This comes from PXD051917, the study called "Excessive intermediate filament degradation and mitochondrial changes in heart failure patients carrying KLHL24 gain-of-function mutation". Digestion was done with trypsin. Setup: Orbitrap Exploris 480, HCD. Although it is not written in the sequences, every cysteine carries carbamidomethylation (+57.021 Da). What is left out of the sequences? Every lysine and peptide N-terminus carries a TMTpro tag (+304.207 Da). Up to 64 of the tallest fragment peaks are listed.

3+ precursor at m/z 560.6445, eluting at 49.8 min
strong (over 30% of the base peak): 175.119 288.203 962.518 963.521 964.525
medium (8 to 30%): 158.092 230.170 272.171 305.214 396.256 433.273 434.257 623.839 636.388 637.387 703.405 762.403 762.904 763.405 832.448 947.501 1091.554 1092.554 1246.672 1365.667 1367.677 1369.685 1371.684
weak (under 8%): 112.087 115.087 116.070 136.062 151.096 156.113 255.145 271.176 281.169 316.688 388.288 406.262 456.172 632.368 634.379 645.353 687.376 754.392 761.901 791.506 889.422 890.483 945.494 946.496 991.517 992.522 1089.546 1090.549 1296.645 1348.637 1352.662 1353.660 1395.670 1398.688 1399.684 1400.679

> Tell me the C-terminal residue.
Arginine, written R.

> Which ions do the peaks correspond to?
y1 +R at 175.119, y2 +P at 272.171, y4 +SK at 791.506, y4^2+ at 396.256, y8 at 1246.672, y8^2+ at 623.839, b1 +E at 434.257, b3 +PN at 645.353, b5 +ED at 889.422, y1-NH3 at 158.092, y2-NH3 at 255.145, a1 at 406.262, int(PNED) at 456.172, imm(R-NH3) at 112.087, whole tag at 305.214

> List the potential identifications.
EPNEDSKPR
How sure: confident, 99%

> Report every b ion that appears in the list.
b1, b3 and b5.

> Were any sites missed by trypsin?
No, none.